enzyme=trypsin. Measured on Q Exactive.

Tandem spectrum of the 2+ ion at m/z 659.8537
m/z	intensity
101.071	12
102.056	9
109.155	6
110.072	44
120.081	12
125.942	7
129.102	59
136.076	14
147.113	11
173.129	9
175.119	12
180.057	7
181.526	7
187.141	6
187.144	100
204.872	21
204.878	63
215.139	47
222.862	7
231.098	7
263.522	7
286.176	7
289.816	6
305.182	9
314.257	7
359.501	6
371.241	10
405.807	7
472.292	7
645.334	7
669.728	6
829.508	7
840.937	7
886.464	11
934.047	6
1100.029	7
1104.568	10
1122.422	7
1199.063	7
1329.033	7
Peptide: TIAFTETIHSAK
Confidence: 90%
Mods: none
Share of listed intensity explained: 54%
Bond coverage: 5 of 11
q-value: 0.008
Neutral mass: 1317.693 Da
Order not fixed by the main ion series: T1-I2, T5-H9, S10-A11
Annotation: 147.11: y(1) +K; 305.18: y(3) +SA; 886.46: y(8); 1104.57: y(10) +AF; 215.14: b(2) +TI; 286.18: b(3) +A; 129.10: y(1)-18; 187.14: a(2); 231.10: int. TE; 102.06: imm E; 110.07: imm H; 120.08: imm F